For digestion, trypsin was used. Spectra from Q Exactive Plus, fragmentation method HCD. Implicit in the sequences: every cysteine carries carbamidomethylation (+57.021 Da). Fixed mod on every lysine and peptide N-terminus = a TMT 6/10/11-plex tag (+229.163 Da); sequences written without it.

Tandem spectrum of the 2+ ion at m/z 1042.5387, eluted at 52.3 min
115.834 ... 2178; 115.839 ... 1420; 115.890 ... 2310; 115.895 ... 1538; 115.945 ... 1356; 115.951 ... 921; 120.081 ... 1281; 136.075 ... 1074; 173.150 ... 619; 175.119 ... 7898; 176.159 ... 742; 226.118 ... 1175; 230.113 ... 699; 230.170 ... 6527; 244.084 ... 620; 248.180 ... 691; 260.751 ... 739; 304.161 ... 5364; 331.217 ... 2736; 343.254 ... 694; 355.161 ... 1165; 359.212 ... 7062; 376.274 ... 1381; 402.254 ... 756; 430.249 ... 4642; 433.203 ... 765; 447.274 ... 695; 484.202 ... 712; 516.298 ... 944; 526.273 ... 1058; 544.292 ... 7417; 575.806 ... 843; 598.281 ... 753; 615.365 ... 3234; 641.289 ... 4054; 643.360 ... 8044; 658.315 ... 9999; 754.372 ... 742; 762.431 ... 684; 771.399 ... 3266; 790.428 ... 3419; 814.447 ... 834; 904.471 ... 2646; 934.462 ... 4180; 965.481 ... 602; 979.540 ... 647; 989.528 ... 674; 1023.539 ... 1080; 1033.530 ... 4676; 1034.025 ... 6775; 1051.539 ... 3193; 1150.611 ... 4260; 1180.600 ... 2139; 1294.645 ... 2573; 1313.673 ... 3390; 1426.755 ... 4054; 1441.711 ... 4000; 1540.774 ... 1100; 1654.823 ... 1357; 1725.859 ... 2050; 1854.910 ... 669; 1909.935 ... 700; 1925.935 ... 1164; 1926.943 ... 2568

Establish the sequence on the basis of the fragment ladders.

Precursor neutral mass is 2083.063 Da (m/z 1042.5387, charge state 2+).

We read the y series from the C-terminus, starting from water plus a proton (19.018):
y1 175.119: +156.101 = R
y2 304.161: +129.042 = E
y3 433.203: +129.042 = E
y5 658.315: +225.112 = possibly P + Q (order not shown)
y6 771.399: +113.084 = L/I
y7 934.462: +163.063 = Y
y8 1033.530: +99.068 = V
y9 1180.600: +147.070 = F
y10 1294.645: +114.045 = N
y11 1441.711: +147.066 = F
y12 1540.774: +99.063 = V
y13 1654.823: +114.049 = N
y14 1725.859: +71.036 = A
MH+ exceeds the last y ion by 358.21, corresponding to E with the terminal +229.16

b ions in order from the N-terminus, measured from a proton (1.007):
b1 359.212: +358.205 = E with the terminal +229.16
b2 430.249: +71.037 = A
b3 544.292: +114.043 = N
b4 643.360: +99.068 = V
b5 790.428: +147.068 = F
b6 904.471: +114.043 = N
b7 1051.539: +147.068 = F
b8 1150.611: +99.072 = V
b9 1313.673: +163.062 = Y
b10 1426.755: +113.082 = L/I
b(n) 1909.935: +483.180 = residues left unassigned
What is left from the last b ion to MH+ less water: 156.12 = R

So far the sequence reads EANVFNFVYL[225.112]EER, with masses in place of the unread parts. L is written for L/I.

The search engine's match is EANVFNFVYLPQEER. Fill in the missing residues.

The gap of 225.112 is PQ, calculated 225.111.
The whole peptide comes to 2083.058 Da, against 2083.063 measured.

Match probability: 99%
Fragment ions:
120.081 imm(F)
136.075 imm(Y)
175.119 y1
226.118 internal PQ
230.170 cleaved tag
304.161 y2
331.217 a1
355.161 internal PQE
359.212 b1
402.254 a2
430.249 b2
433.203 y3
484.202 internal PQEE
516.298 a3
544.292 b3
615.365 a4
641.289 y5-NH3
643.360 b4
658.315 y5
754.372 y6-NH3
762.431 a5
771.399 y6
790.428 b5
904.471 b6
934.462 y7
1023.539 a7
1033.530 y8
1034.025 p-NH3²⁺
1051.539 b7
1150.611 b8
1180.600 y9
1294.645 y10
1313.673 b9
1426.755 b10
1441.711 y11
1540.774 y12
1654.823 y13
1725.859 y14
1909.935 b14